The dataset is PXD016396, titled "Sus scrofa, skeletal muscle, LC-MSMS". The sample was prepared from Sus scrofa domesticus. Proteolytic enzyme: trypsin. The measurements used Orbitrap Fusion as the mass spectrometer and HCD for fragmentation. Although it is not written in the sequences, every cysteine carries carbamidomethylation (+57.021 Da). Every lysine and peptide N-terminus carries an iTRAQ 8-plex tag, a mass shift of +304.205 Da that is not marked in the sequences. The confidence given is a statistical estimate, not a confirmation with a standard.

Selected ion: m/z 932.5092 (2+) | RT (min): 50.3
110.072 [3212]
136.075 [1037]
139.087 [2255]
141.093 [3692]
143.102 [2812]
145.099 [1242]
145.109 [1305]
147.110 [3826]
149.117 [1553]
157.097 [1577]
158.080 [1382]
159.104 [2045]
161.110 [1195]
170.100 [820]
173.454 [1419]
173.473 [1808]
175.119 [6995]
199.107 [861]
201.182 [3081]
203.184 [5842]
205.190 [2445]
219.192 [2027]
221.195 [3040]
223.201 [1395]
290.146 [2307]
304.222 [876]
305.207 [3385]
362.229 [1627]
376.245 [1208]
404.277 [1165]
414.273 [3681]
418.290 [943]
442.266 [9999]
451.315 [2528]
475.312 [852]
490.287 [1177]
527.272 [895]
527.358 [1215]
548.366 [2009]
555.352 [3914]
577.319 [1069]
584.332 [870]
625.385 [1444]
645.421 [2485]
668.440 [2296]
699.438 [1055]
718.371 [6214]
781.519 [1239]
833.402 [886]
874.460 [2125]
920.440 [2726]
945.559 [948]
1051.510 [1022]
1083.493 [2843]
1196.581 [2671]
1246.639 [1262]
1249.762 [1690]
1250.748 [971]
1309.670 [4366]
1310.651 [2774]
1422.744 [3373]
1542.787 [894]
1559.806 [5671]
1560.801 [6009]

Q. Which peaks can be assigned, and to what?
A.
m/z 442.266: b1+
m/z 175.119: y1+
m/z 718.371: y6+
m/z 1309.670: y11+
m/z 555.352: b2+
m/z 414.273: a1+
m/z 1422.744: y12+
m/z 110.072: imm H
m/z 1083.493: y9+
m/z 920.440: y8+
m/z 1196.581: y10+
m/z 290.146: y2+
m/z 668.440: b3+
m/z 781.519: b4+
m/z 527.358: a2+
m/z 136.075: imm Y
m/z 833.402: y7+

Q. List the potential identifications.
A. HILIYSDVSLEDR 0.99

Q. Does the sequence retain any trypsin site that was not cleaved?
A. Zero missed sites.

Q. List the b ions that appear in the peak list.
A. b1, b2, b3 and b4.

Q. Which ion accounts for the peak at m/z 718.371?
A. m/z 718.371 is assigned as y6+, that is, the last 6 residues (VSLEDR), charge 1+.